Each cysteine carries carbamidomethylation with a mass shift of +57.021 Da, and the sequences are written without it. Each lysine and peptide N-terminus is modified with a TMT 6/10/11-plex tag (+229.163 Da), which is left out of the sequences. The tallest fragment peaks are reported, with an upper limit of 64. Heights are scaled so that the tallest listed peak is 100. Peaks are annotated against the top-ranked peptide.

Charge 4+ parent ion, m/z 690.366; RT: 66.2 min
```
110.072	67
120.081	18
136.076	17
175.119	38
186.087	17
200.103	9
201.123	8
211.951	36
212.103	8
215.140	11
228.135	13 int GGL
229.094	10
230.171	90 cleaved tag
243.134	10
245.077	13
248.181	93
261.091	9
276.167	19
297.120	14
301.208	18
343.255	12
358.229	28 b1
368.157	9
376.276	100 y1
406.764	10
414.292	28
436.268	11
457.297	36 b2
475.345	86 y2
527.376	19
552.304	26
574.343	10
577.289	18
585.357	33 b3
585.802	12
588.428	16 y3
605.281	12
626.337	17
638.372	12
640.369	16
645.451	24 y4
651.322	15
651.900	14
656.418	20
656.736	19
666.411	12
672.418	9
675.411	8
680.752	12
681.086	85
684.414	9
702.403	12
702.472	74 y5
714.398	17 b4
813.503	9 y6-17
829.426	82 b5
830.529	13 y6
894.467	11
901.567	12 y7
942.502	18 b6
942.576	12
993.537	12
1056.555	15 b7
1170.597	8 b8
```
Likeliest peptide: QVQEDLNNMEIEGQAQGGLVK
Certainty: near certain, 99%
Competing matches: none
PTMs: only the fixed ones | Molecular formula: C111[13C]8H198N30[15N]2O40S | Intensity explained: 43% | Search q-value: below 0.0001

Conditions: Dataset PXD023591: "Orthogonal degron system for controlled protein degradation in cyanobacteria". Sample species: Synechococcus elongatus PCC 7942 = FACHB-805. The study installs and optimizes an orthogonal degron system for inducible, controlled protein degradation in the cyanobacterium Synechococcus elongatus PCC 7942. Proteome-wide effects were assessed by TMT-labelled quantitative proteomics comparing uninduced cultures with cultures induced for 2 h and 4 h, three replicates each, all multiplexed in one run. The sample: strain: PCC 7942; method: TMT labelling, nanoLC-MS/MS Q Exactive HF-X, HCD DDA; mixed conditions: uninduced, 2 h induced, 4 h induced degron system (3 replicates each). Proteolysis was carried out with trypsin.